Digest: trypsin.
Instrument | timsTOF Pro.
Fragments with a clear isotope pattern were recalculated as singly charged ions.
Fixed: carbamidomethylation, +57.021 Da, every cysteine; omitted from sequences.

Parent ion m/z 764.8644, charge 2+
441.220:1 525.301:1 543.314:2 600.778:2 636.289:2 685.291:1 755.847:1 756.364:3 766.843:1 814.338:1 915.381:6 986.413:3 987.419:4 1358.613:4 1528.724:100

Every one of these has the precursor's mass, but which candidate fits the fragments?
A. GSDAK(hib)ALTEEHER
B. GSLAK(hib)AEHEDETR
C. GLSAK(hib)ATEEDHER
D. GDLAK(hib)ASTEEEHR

C

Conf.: very likely, 90%
Fragment annotation: y3 441.220; b5-H2O 525.301; b5 543.314; y9 2+ 600.778; y10 2+ 636.289; y5 685.291; y6 814.338; y7 915.381; y8 986.413; y11 1358.613; p 1528.724